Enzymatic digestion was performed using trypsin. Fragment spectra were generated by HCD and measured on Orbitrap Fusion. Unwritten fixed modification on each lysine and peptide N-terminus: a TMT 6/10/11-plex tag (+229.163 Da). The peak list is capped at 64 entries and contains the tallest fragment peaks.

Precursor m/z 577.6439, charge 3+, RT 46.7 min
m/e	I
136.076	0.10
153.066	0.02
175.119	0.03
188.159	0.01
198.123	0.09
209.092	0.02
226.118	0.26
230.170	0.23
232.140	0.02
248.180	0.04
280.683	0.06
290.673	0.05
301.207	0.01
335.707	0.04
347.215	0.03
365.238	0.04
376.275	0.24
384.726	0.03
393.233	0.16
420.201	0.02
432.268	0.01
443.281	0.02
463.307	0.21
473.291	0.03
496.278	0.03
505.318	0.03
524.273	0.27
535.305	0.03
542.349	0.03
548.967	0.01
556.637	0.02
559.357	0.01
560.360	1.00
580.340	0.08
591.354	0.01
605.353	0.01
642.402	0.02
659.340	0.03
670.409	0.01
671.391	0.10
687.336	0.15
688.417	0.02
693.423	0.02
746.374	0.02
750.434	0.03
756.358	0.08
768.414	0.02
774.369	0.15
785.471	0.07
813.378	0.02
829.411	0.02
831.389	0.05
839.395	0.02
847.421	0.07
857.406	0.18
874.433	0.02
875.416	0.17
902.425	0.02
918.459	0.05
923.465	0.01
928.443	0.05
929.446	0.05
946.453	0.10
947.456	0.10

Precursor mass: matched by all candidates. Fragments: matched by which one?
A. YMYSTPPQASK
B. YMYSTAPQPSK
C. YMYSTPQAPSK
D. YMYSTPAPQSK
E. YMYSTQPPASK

B

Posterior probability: 99%
Interpreted peaks: 136.076 immonium Y, 198.123 int. PQ-CO, 226.118 int. PQ, 230.170 tag ion, 280.683 y3 2+, 335.707 y4-H2O 2+, 365.238 a1, 376.275 y1, 384.726 y5-NH3 2+, 393.233 b1, 463.307 y2, 496.278 a2, 524.273 b2, 542.349 y3-H2O, 560.360 y3, 659.340 a3, 670.409 y4-H2O, 671.391 y4-NH3, 687.336 b3, 688.417 y4, 746.374 a4, 756.358 b4-H2O, 774.369 b4, 785.471 y5, 847.421 a5, 857.406 b5-H2O, 875.416 b5, 918.459 a6, 928.443 b6-H2O, 929.446 b6-H2O iso1, 946.453 b6, 947.456 b6 iso1